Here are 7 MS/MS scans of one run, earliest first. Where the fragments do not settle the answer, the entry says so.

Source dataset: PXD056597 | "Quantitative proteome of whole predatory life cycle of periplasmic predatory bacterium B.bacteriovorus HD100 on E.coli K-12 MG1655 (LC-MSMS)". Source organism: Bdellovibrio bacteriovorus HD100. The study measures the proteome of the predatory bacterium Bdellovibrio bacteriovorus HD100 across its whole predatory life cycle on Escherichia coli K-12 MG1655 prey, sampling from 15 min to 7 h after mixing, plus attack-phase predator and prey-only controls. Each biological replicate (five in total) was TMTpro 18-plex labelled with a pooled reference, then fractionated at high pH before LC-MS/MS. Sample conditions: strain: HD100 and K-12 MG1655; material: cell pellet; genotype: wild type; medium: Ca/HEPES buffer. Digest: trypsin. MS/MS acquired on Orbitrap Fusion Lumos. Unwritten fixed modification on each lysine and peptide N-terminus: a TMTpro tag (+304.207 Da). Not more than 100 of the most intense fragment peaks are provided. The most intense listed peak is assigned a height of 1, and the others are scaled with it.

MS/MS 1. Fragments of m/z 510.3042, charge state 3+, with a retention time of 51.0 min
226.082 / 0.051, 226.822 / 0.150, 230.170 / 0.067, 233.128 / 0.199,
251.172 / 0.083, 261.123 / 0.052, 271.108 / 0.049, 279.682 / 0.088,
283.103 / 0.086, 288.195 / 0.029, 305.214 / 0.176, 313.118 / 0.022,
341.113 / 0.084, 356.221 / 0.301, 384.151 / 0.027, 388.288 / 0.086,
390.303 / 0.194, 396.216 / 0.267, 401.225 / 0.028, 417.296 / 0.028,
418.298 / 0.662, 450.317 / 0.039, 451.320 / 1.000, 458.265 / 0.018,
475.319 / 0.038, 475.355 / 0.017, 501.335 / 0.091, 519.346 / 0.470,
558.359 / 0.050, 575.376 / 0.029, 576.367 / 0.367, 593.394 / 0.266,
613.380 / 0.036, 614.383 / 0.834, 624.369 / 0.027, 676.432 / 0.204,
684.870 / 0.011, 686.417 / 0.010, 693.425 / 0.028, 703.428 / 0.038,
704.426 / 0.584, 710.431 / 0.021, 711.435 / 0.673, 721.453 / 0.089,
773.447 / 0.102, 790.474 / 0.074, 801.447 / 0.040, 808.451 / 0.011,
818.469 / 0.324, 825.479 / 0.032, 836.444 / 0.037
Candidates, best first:
#1 ITGQNPYK [very strong]
Modified residues: only the fixed ones
Elemental formula: C57[13C]14H115N13[15N]4O19
Calculated monoisotopic mass: 1527.8906 Da
Error: +0.1 ppm
Cleavages seen: 7 of 7
Protein's organism: Bdellovibrio bacteriovorus
Measured neutral mass: 1527.891 Da
Order not fixed by the main ion series: none
What each peak is: 451.32 [y1], 614.38 [y2], 711.44 [y3], 418.30 [b1], 704.43 [b4], 519.35 [b2], 576.37 [b3], 818.47 [b5], 356.22 [y3++], 676.43 [a4], 233.13 [int. PY-CO], 390.30 [a1], 305.21 [cleaved tag], 501.34 [b2-H2O], 790.47 [a5], 261.12 [int. PY], 558.36 [b3-H2O], 801.45 [b5-NH3], 825.48 [y4], 693.43 [y3-H2O], 808.45 [y4-NH3], 686.42 [b4-H2O]

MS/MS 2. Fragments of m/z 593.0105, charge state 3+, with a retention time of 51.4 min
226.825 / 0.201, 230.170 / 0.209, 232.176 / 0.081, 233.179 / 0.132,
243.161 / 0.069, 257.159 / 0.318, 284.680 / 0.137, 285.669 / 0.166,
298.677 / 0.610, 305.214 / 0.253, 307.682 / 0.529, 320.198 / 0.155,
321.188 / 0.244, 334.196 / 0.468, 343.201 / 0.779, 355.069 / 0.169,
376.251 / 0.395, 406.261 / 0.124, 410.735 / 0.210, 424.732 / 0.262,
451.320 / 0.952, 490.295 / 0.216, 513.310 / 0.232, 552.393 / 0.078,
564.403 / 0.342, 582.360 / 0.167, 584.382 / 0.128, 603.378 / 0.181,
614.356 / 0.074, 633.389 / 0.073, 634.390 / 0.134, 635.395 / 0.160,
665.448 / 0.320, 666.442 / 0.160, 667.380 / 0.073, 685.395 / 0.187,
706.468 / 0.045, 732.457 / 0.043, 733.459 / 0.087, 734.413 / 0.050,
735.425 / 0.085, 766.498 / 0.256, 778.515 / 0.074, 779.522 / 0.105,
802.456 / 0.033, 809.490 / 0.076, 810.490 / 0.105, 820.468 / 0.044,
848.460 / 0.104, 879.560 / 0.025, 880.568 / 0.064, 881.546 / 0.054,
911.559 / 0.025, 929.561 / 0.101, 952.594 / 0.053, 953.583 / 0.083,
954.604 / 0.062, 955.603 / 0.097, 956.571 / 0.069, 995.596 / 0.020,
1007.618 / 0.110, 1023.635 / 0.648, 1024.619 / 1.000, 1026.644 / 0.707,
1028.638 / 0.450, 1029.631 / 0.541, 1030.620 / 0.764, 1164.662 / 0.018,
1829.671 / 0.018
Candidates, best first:
#1 AHTAYYTTLK [very strong]
Modified residues: only the fixed ones
Elemental formula: C70[13C]14H131N15[15N]4O22
Calculated monoisotopic mass: 1776.0067 Da
Error: +1.7 ppm
Cleavages seen: 9 of 9
Protein's organism: Bdellovibrio bacteriovorus
Measured neutral mass: 1776.010 Da
Order not fixed by the main ion series: none
What each peak is: 451.32 [y1], 343.20 [b4++], 298.68 [b3-H2O++], 307.68 [b3++], 334.20 [b4-H2O++], 376.25 [b1], 564.40 [y2], 665.45 [y3], 257.16 [b2++], 424.73 [b5++], 766.50 [y4], 305.21 [cleaved tag], 513.31 [b2], 685.40 [b4], 848.46 [b5], 929.56 [y5], 614.36 [b3], 667.38 [b4-H2O], 820.47 [a5], 911.56 [y5-H2O]

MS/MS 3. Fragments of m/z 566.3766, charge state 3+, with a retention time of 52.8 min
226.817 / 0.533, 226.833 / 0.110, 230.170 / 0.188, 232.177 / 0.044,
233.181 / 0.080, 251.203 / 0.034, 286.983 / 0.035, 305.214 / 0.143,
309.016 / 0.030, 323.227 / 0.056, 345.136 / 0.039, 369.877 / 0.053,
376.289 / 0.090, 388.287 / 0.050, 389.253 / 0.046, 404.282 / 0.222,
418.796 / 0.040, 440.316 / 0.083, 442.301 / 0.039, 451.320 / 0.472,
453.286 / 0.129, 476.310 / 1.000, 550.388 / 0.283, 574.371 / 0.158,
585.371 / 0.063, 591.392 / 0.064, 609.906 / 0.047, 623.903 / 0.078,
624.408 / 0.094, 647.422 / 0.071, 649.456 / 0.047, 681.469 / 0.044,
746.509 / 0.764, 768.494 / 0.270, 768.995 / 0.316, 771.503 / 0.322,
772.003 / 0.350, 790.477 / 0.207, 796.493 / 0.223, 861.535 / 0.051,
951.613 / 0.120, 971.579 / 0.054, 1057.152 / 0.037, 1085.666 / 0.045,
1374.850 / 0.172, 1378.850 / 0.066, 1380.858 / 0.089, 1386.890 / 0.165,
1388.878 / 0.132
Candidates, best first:
#1 VKDPVVK [very strong]
Modified residues: only the fixed ones
Elemental formula: C60[13C]21H140N12[15N]6O19
Calculated monoisotopic mass: 1696.1069 Da
Error: +0.6 ppm
Cleavages seen: 6 of 6
Protein's organism: Bdellovibrio bacteriovorus
Measured neutral mass: 1696.108 Da
Order not fixed by the main ion series: none
What each peak is: 476.31 [b3++], 746.51 [y4], 451.32 [y1], 550.39 [y2], 404.28 [b1], 574.37 [b5++], 305.21 [cleaved tag], 951.61 [b3], 624.41 [b6++ 13C], 376.29 [a1], 623.90 [b6++], 647.42 [y6++], 861.54 [y5], 649.46 [y3], 418.80 [b2++]

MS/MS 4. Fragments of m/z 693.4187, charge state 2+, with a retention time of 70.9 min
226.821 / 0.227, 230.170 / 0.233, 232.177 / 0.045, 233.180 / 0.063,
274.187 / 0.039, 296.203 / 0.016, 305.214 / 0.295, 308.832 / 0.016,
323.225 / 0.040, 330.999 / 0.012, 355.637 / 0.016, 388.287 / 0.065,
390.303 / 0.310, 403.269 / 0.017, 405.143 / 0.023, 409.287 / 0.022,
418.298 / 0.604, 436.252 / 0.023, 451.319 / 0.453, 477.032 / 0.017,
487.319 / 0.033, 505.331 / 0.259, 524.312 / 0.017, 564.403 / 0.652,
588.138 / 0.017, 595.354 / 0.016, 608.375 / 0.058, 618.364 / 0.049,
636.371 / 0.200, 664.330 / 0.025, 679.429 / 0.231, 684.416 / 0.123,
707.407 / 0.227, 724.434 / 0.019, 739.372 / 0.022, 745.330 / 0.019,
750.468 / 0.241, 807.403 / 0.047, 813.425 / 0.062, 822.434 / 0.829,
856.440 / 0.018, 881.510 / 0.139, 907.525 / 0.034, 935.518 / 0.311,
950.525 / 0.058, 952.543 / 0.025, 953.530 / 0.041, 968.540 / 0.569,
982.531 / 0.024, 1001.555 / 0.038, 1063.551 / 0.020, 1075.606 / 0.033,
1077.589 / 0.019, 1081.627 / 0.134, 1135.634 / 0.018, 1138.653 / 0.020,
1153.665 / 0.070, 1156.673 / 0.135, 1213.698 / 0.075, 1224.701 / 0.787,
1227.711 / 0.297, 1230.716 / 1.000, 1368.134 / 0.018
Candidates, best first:
#1 ISMADLK [very strong]
Modified residues: only the fixed ones
Elemental formula: C49[13C]14H110N10[15N]4O17S
Calculated monoisotopic mass: 1384.8245 Da
Error: -1.2 ppm
Cleavages seen: 6 of 6
Protein's organism: Bdellovibrio bacteriovorus
Measured neutral mass: 1384.823 Da
Order not fixed by the main ion series: none
What each peak is: 822.43 [b5], 564.40 [y2], 418.30 [b1], 968.54 [y6], 451.32 [y1], 935.52 [b6], 390.30 [a1], 305.21 [cleaved tag], 505.33 [b2], 750.47 [y4], 679.43 [y3], 707.41 [b4], 636.37 [b3], 881.51 [y5], 684.42 [p-H2O++], 608.38 [a3], 950.53 [y6-H2O], 618.36 [b3-H2O], 907.53 [a6], 487.32 [b2-H2O], 405.14 [int. SMAD]

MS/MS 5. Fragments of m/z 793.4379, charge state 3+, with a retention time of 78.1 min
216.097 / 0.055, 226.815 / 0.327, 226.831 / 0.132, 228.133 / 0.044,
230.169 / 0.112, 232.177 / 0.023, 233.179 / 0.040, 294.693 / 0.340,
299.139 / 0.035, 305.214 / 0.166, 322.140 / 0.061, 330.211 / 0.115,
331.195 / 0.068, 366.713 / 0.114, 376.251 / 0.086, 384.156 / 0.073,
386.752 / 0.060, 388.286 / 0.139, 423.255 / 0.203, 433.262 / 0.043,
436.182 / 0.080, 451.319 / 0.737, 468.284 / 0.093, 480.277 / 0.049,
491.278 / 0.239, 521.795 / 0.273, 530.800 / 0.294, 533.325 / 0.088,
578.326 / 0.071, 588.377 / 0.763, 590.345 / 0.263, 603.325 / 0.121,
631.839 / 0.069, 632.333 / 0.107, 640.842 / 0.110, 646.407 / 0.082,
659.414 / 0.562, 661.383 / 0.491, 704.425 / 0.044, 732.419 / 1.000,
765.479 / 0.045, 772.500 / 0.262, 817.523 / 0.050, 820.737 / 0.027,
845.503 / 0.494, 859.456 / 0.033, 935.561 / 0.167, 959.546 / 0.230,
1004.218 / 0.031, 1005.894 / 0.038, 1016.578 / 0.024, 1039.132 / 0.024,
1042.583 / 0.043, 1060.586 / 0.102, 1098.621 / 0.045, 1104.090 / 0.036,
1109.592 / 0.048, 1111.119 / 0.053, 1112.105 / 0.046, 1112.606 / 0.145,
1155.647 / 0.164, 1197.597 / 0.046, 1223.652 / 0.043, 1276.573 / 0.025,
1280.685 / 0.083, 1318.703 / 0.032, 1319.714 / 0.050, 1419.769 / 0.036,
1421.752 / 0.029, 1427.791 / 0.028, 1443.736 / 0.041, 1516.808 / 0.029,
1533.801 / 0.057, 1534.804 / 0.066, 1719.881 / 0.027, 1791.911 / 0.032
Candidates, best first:
#1 ADVAAINTYGYYLAHK [very strong]
Modified residues: only the fixed ones
Elemental formula: C98[13C]14H170N22[15N]4O30
Calculated monoisotopic mass: 2377.2927 Da
Error: -0.4 ppm
Cleavages seen: 15 of 15
Measured neutral mass: 2377.292 Da
Order not fixed by the main ion series: none
What each peak is: 732.42 [b5], 588.38 [y2], 451.32 [y1], 659.41 [y3], 845.50 [b6], 661.38 [b4], 294.69 [y2++], 590.35 [b3], 772.50 [y4], 491.28 [b2], 959.55 [b7], 935.56 [y5], 305.21 [cleaved tag], 1155.65 [y7], 330.21 [y3++], 1060.59 [b8], 468.28 [y5++], 376.25 [b1], 1280.69 [b10], 436.18 [int. NTYG], 384.16 [int. YGY], 578.33 [y7++], 1534.80 [y10 13C], 322.14 [int. TYG], 386.75 [y4++], 1533.80 [y10], 216.10 [int. NT], 1319.71 [y8 13C], 1098.62 [y6], 228.13 [int. IN], 704.43 [a5], 1042.58 [b8-H2O], 1223.65 [b9], 1443.74 [b11], 859.46 [y12++], 1318.70 [y8], 1719.88 [b13]

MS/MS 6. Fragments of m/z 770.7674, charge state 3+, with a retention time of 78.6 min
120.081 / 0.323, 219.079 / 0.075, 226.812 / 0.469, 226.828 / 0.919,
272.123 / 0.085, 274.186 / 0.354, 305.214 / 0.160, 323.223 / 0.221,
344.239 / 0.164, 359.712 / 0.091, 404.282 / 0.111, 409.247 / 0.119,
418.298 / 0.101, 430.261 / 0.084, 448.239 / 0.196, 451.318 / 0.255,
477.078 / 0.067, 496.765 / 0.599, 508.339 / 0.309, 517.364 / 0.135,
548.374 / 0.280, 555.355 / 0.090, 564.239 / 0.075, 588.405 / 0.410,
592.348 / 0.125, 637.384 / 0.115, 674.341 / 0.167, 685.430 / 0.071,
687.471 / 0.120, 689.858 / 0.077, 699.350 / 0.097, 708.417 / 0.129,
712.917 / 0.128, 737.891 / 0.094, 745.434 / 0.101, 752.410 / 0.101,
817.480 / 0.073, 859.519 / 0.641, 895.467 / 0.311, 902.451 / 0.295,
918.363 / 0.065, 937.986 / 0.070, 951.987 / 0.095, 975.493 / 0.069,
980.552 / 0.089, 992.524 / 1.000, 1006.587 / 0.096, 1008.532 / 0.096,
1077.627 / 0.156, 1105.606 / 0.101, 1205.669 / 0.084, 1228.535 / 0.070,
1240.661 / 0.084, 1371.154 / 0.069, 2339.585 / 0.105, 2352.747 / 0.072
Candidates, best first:
#1 VIAVGDFAQLPPVTHTGQR [very strong]
Modified residues: only the fixed ones
Elemental formula: C98[13C]7H169N27[15N]2O29
Calculated monoisotopic mass: 2309.2817 Da
Error: -0.6 ppm
Cleavages seen: 11 of 18
Protein's organism: Bdellovibrio bacteriovorus
Measured neutral mass: 2309.280 Da
Order not fixed by the main ion series: G5-D6, P12-V13, T14-R19
What each peak is: 992.52 [y9], 859.52 [b6], 496.77 [y9++], 588.41 [b3], 120.08 [Imm-F], 895.47 [y8], 448.24 [y8++], 305.21 [cleaved tag], 1077.63 [b8], 517.36 [b2], 687.47 [b4], 404.28 [b1], 1105.61 [y10], 699.35 [y6], 1006.59 [b7], 272.12 [int. VGD], 975.49 [y9-NH3]

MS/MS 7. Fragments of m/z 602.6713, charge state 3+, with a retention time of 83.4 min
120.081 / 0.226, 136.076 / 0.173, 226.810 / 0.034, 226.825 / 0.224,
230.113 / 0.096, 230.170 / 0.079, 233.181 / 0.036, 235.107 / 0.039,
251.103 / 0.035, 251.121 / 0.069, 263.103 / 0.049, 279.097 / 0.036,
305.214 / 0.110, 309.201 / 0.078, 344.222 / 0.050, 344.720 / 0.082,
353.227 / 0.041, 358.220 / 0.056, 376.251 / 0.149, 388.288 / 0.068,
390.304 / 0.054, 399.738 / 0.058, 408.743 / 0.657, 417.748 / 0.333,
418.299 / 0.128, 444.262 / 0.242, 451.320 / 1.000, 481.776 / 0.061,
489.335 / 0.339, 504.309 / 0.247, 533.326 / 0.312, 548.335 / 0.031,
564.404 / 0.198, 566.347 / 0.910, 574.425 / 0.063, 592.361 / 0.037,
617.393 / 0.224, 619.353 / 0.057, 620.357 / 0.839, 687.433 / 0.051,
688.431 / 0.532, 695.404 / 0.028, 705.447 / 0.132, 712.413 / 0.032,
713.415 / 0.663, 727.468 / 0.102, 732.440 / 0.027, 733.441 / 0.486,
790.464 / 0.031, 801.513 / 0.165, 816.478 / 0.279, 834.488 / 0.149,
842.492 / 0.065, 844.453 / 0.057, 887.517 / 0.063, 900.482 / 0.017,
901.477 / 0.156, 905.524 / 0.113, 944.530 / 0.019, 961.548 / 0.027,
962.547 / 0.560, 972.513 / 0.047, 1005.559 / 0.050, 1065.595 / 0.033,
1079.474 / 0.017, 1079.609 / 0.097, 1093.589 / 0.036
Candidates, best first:
#1 IDSITAGMFDK [moderate]
#2 LDSITAGMFDK [very weak]
Leucine and isoleucine cannot be told apart here.
Measured neutral mass: 1804.992 Da
What each peak is (best match): 451.32 [y1], 566.35 [y2], 620.36 [b3], 713.42 [y3], 962.55 [b7], 733.44 [b4], 533.33 [b2], 816.48 [b5-H2O], 120.08 [Imm-F], 901.48 [y5], 834.49 [b5], 705.45 [a4], 418.30 [b1], 905.52 [b6], 305.21 [cleaved tag], 230.11 [int. TAG], 887.52 [b6-H2O], 844.45 [y4], 390.30 [a1], 263.10 [int. FD], 972.51 [y6], 235.11 [int. FD-CO], 592.36 [a3], 1093.59 [b8], 1065.60 [a8], 548.34 [y2-H2O], 695.40 [y3-H2O], 944.53 [b7-H2O]
Likely interfering peptide: AQLAIYDYIK (3+), giving 504.31 [b2], 564.40 [y2], 617.39 [b3], 688.43 [b4], 727.47 [y3], 801.51 [b5], 842.49 [y4], 1005.56 [y5], 1079.61 [b7]